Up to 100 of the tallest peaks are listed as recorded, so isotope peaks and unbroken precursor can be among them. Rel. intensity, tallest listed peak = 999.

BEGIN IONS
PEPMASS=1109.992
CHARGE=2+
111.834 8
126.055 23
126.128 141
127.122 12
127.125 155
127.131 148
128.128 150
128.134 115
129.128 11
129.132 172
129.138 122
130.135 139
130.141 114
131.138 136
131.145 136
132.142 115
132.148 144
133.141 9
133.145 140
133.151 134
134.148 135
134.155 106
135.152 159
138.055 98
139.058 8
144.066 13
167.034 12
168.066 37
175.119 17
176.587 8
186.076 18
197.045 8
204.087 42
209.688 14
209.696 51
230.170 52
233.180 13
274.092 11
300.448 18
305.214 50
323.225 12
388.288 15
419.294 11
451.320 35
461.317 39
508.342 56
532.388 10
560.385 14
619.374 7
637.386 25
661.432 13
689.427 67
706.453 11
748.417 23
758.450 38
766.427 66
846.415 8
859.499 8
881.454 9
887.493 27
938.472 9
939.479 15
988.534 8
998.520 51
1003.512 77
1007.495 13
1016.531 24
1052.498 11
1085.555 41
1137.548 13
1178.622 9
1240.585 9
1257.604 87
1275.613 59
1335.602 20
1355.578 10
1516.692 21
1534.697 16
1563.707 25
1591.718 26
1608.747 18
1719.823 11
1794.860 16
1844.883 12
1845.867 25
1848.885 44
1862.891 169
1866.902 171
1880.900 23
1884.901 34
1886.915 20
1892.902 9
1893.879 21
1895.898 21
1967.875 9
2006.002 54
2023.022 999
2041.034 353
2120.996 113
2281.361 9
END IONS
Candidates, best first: {"[TMTpro]-RVES[Phospho]EES[Phospho]GDEEGK[TMTpro]": "fairly high"}
Mods: a TMTpro tag on the N-terminus, phosphorylation on S4, phosphorylation on S7 and a TMTpro tag on K13
Elemental formula: C72[13C]14H143N19[15N]4O40P2
Share of listed intensity explained: 49%
Backbone bonds with an ion: 9 of 12
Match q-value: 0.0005
Source protein: Protein phosphatase 1 regulatory subunit 7 (PPP1R7, Q15435)
Species: Homo sapiens
Precursor neutral mass: 2217.969 Da
Stretches of unproven order: S4-S7
Peak identities: 129.132 reporter ion, 135.152 reporter ion, 127.125 reporter ion, 128.128 reporter ion, 127.131 reporter ion, 132.148 reporter ion, 126.128 reporter ion, 133.145 reporter ion, 130.135 reporter ion, 131.138 reporter ion, 131.145 reporter ion, 134.148 reporter ion, 133.151 reporter ion, 129.138 reporter ion, 128.134 reporter ion, 132.142 reporter ion, 130.141 reporter ion, 134.155 reporter ion, 689.427 b3, 766.427 y4, 508.342 y2, 305.214 tag ion, 461.317 b1, 758.450 b4-H3PO4, 451.320 y1, 887.493 b5-H3PO4, 637.386 y3, 1016.531 b6-H3PO4, 748.417 y4-H2O, 560.385 b2, 661.432 a3, 1007.495 y7-H3PO4, 127.122 reporter ion, 129.128 reporter ion, 532.388 a2, 1355.578 b9-H3PO4, 938.472 y6, 133.141 reporter ion, 881.454 y5, 619.374 y3-H2O

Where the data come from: Source organism: Homo sapiens. Experimental condition: material: left ventricular myocardium. The protease used was trypsin. Mass spectrometer: Q Exactive HF-X. Multiply charged fragments may be listed at their singly charged m/z, since the data were charge-deconvoluted.